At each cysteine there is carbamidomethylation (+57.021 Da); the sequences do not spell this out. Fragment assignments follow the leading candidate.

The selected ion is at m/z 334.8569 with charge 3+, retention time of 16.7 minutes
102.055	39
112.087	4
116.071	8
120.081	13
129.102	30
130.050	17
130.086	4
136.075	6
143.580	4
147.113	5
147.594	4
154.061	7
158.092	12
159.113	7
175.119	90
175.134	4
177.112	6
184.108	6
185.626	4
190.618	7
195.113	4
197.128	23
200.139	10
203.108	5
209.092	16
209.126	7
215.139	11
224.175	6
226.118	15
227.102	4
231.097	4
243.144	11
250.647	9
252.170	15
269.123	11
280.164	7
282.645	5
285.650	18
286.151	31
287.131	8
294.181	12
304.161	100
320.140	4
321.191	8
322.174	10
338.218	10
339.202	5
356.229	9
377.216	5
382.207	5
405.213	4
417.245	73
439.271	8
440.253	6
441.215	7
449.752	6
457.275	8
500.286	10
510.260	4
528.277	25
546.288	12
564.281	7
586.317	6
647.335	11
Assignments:
175.119	y1 +R
304.161	y2 +E
417.245	y3 +L
209.126	y3^2
546.288	y4 +E
647.335	y5 +T
243.144	b2 +NK
356.229	b3 +L
457.275	b4 +T
586.317	b5 +E
158.092	y1-NH3
286.151	y2-H2O
287.131	y2-NH3
143.580	y2-H2O^2
528.277	y4-H2O
226.118	b2-NH3
338.218	b3-H2O
339.202	b3-NH3
440.253	b4-NH3
197.128	internal LT-H2O
215.139	internal LT
231.097	internal TE
102.055	Imm-E
112.087	Imm-R-NH3
Possible peptides:
- NKLTELER (prob. 0.99)
Elemental formula: C42H75N13O15; Calculated mass: 1001.5506 Da; Matched intensity: 61%; Cleavages seen: 6 of 7; From protein: Leucine-rich repeat-containing protein DDB_G0290503 isoform X1 (LOC106569441, A0ABM3CUI0); Neutral mass: 1001.549 Da

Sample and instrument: The origin of the sample is Salmo salar. Sample details: material: blood serum. The protein sample was treated with trypsin for digestion. Instrument used: Q Exactive. Fragmentation used: HCD.